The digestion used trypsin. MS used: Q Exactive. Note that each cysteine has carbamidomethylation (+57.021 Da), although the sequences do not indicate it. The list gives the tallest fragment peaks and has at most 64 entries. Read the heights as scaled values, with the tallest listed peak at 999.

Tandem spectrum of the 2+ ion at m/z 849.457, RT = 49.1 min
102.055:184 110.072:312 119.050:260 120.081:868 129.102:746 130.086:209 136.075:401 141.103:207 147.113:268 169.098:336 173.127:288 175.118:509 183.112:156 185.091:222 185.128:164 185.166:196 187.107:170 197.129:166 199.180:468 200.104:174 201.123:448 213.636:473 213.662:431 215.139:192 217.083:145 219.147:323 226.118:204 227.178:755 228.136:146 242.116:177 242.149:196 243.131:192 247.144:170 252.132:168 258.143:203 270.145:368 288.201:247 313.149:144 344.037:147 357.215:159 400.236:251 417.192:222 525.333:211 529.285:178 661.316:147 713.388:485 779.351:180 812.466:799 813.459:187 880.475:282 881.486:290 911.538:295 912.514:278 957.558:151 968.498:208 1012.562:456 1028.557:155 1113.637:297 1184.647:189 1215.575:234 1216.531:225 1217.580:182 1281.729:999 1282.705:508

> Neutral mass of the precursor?
1696.899 Da, which is the difference m/z − 1.00728 multiplied by 2.

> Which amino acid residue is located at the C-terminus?
Arginine (R).

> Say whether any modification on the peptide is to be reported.
No modification to report.

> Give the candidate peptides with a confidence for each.
  LSTDPATTVVALEAGPR	99%

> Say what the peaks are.
175.12 → y1
400.24 → y4
713.39 → y7
812.47 → y8
911.54 → y9
1012.56 → y10
1113.64 → y11
1184.65 → y12
1281.73 → y13
201.12 → b2
417.19 → b4
183.11 → b2-H2O
173.13 → a2
226.12 → int(AGP)
252.13 → int(PAT-H2O)
270.15 → int(PAT)
102.06 → imm E

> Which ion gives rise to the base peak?
At m/z 1281.729 the ion is y13, which denotes the last 13 residues (PATTVVALEAGPR), charge 1+.

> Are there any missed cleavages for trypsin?
Missed sites: 0.